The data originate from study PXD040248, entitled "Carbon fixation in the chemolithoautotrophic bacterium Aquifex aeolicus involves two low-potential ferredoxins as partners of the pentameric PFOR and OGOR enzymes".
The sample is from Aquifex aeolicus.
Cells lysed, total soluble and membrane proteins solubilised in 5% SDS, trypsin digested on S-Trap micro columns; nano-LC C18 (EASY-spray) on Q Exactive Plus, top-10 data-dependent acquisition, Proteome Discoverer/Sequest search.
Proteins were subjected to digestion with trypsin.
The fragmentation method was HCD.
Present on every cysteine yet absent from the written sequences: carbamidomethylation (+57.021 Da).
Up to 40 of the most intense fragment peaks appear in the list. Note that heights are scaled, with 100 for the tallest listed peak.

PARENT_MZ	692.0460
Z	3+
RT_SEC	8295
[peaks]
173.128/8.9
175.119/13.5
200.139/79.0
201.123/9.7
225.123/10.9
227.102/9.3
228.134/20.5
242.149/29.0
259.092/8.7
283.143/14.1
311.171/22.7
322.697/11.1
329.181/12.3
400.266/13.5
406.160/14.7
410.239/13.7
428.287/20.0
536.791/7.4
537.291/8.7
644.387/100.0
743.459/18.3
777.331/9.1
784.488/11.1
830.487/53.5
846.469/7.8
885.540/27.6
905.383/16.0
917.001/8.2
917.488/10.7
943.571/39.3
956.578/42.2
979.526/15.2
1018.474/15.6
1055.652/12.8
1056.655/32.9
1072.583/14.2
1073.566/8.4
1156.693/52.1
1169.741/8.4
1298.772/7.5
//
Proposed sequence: LQEEFEEILLSVPFPKR
Certainty: 0.99
Theoretical neutral mass: 2073.1146 Da; Precursor error: +0.7 ppm; Matched intensity: 50%; Bond coverage: 10 of 16; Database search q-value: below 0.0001; Species: Aquifex aeolicus; Measured neutral mass: 2073.116 Da
Peaks accounted for: 644.387 = y5, 830.487 = y7, 943.571 = y8, 1056.655 = y9, 242.149 = b2, 743.459 = y6, 905.383 = b7, 1018.474 = b8, 406.160 = internal EEF, 400.266 = y3, 175.119 = y1, 322.697 = y5++, 225.123 = b2-NH3, 201.123 = internal LS, 173.128 = internal LS-CO, 259.092 = internal EE, 1169.741 = y10, 917.001 = y15++, 1298.772 = y11